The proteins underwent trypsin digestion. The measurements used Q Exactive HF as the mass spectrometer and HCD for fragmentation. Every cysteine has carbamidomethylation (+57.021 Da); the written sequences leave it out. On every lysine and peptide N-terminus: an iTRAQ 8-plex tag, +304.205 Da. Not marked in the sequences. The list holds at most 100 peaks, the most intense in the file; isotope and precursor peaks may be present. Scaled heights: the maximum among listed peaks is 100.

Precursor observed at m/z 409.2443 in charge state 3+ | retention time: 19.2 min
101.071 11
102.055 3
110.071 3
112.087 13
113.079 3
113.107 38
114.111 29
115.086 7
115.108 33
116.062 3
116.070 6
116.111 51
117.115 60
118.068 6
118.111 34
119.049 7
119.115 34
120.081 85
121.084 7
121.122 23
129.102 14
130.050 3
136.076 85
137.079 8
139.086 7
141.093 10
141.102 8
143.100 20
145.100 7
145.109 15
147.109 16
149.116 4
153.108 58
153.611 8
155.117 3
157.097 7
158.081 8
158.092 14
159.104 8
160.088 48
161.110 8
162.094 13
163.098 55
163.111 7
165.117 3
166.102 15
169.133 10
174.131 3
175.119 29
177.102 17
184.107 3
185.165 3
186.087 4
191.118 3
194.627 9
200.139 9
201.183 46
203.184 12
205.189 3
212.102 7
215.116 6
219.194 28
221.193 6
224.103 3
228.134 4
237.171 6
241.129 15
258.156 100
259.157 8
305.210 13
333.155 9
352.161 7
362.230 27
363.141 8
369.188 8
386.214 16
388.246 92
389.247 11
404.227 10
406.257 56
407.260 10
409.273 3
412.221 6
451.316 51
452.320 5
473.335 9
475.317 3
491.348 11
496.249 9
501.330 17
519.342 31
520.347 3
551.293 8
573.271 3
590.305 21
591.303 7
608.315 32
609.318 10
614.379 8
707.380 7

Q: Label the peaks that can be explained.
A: 175.119 (y1), 404.227 (y3), 551.293 (y4), 608.315 (y5), 707.380 (y6), 406.257 (b1), 519.342 (b2), 158.092 (y1-NH3), 258.156 (y2-H2O), 386.214 (y3-H2O), 590.305 (y5-H2O), 501.330 (b2-H2O), 491.348 (a2), 333.155 (int. GFQ), 101.071 (imm(Q)), 112.087 (imm(R-NH3)), 305.210 (cleaved tag), 113.107 (tag reporter), 114.111 (tag reporter), 115.108 (tag reporter), 116.111 (tag reporter), 117.115 (tag reporter), 118.111 (tag reporter), 119.115 (tag reporter), 121.122 (tag reporter), 259.157 (y2-H2O iso1), 407.260 (b1 iso1), 520.347 (b2 iso1), 591.303 (y5-H2O iso1), 609.318 (y5 iso1)

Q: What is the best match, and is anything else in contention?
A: TIVGFQTR
Conf.: 99%

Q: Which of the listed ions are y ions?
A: y1, y3, y4, y5 and y6.